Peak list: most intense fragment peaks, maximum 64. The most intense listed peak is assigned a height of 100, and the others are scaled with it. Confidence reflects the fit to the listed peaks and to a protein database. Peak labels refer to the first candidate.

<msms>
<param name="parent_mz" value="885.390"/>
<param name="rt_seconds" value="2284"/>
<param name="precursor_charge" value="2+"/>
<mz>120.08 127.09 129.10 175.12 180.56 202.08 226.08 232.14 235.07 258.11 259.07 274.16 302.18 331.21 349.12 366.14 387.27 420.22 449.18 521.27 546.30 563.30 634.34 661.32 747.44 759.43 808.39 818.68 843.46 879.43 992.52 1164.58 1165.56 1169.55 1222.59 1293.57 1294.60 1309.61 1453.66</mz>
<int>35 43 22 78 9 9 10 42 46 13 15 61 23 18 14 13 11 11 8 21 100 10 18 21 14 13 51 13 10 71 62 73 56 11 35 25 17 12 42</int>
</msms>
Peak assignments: 120.08 is imm(F), 175.12 is y(1)+, 202.08 is internal SN, 232.14 is y(2)+, 235.07 is b(2)+, 258.11 is internal QE, 331.21 is y(3)+, 349.12 is b(3)+, 546.30 is y(5)+, 661.32 is y(6)+, 808.39 is y(7)+, 879.43 is y(8)+, 992.52 is y(9)+, 1164.58 is y(11)+
Sequence: M(+15.99)SNQEGDLAFDSQVGR
How sure: very high
Close rivals: -
PTMs: oxidation on M1
Explained intensity: 55%
Organism: Phaeodactylum tricornutum
Residues whose order the peaks leave open: M1-S2, Q4-E5, G6-D7, S12-Q13

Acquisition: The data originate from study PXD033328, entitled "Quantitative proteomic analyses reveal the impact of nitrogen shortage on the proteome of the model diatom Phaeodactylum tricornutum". Organism(s): Phaeodactylum tricornutum. Recorded for this sample: strain: Pt1 CCMP2561; material: cells; time: 7 days. The digest was prepared with trypsin. Instrument = Q Exactive HF; fragmentation = HCD.